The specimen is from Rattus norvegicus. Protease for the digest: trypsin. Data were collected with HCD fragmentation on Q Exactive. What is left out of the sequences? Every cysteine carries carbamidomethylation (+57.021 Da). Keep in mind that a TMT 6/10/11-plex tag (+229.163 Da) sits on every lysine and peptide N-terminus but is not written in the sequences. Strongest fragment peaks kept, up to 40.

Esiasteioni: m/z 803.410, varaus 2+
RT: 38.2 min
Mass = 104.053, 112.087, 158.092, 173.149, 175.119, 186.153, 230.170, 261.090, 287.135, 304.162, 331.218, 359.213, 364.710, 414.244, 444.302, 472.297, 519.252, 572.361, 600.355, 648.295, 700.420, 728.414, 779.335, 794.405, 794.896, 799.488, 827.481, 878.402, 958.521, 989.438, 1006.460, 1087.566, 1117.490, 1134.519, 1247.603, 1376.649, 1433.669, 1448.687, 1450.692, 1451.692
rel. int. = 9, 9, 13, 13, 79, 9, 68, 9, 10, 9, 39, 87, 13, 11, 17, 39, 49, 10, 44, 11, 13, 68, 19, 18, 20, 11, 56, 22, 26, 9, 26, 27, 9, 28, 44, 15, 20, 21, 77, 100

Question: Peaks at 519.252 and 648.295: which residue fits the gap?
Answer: Here the gap is 129.043, a match for glutamate (E) with its residue mass of 129.043.

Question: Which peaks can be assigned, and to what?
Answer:
| m/z | ion |
|---|---|
| 359.213 | b1 |
| 175.119 | y1 |
| 728.414 | b4 |
| 230.170 | tag ion |
| 827.481 | b5 |
| 519.252 | y4 |
| 1247.603 | y10 |
| 600.355 | b3 |
| 331.218 | a1 |
| 472.297 | b2 |
| 1134.519 | y9 |
| 1087.566 | b7 |
| 958.521 | b6 |
| 1006.460 | y8 |
| 878.402 | y7 |
| 794.896 | precursor-NH3++ |
| 779.335 | y6 |
| 794.405 | precursor-H2O++ |
| 444.302 | a2 |
| 158.092 | y1-NH3 |
| 700.420 | a4 |
| 799.488 | a5 |
| 648.295 | y5 |
| 287.135 | y2-NH3 |
| 572.361 | a3 |
| 261.090 | int. ME |
| 112.087 | immonium R-NH3 |
| 989.438 | y8-NH3 |
| 1117.490 | y9-NH3 |
| 304.162 | y2 |
| 104.053 | immonium M |

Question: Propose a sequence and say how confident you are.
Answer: ELQQVMESQER (almost certain, 99%)